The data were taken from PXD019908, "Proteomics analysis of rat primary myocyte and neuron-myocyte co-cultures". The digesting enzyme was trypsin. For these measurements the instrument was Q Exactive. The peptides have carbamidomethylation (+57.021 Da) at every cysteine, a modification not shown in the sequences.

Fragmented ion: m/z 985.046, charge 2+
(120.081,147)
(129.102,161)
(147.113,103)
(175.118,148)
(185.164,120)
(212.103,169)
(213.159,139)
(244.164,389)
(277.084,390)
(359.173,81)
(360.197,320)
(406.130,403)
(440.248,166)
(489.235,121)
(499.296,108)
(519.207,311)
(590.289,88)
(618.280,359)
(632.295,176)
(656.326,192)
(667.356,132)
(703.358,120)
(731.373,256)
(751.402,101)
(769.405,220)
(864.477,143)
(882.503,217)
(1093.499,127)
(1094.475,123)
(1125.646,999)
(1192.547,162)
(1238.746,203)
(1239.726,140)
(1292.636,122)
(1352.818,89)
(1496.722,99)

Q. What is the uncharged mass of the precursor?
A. Result 1968.077 Da; calc: (m/z − 1.00728) × 2.

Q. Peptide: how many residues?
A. Residue count: 17.

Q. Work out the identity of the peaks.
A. 1125.646 y10, 406.130 int(M[Oxidation]EE), 277.084 int(M[Oxidation]E), 244.164 y2, 618.280 b5, 360.197 b3, 731.373 b6, 1238.746 y11, 656.326 int(PTLQTD), 440.248 int(PTLQ), 129.102 y1-H2O, 213.159 b2, 489.235 b4, 185.164 a2, 147.113 y1, 590.289 a5

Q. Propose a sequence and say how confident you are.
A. LVM[Oxidation]EELLPTLQTDLLPK
Posterior probability: 99%

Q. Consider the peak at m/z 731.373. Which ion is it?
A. The ion observed at m/z 731.373 is b6. It represents the first 6 residues (LVMEEL), charge 1+.

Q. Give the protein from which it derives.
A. Protein Niban 1 (Niban1, Q9ESN0), residues 243 to 259.